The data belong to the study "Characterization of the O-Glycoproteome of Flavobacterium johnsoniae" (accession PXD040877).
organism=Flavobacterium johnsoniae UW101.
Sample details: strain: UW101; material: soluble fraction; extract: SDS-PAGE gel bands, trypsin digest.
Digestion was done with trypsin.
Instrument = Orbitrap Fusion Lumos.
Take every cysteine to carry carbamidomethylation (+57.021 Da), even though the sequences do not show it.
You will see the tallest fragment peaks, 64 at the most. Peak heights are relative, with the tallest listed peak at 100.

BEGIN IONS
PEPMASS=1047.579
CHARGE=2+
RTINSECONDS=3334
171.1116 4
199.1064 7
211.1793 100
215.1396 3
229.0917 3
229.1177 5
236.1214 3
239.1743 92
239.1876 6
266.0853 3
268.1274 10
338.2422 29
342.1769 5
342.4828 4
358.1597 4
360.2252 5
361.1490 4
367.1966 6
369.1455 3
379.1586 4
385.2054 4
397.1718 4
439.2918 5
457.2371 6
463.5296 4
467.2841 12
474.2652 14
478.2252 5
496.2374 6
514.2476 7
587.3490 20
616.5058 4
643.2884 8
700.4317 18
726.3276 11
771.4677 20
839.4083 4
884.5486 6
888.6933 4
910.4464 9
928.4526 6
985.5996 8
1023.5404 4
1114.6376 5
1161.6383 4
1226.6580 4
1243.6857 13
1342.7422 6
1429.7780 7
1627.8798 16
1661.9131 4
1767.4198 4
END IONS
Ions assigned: int PT-CO at 171.1116 | int PT at 199.1064 | a2 at 211.1793 | int TI at 215.1396 | int NN at 229.0917 | int VE at 229.1177 | b2 at 239.1743 | b3 at 338.2422 | int LNN at 342.1769 | int VEE at 358.1597 | y3 at 360.2252 | int PTSV at 385.2054 | a4 at 439.2918 | y4-NH3 at 457.2371 | b4 at 467.2841 | y4 at 474.2652 | int PTSVE at 514.2476 | y5 at 587.3490 | int PTSVEE at 643.2884 | y6 at 700.4317 | y7 at 771.4677 | y8 at 884.5486 | y9 at 985.5996 | y10 at 1114.6376 | y11-NH3 at 1226.6580 | y11 at 1243.6857 | y12 at 1342.7422 | y13 at 1429.7780 | y15 at 1627.8798
Candidate: (+26)-VIVEPTSVEETIAILNNVK
Probability: 0.85
Runners-up: nothing close
PTMs: an acetaldehyde adduct on the N-terminus; Calculated monoisotopic mass: 2093.1620 Da; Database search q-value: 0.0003; Measured neutral mass: 2093.143 Da; Order not fixed by the main ion series: V1-I2, P5-T6, N17-K19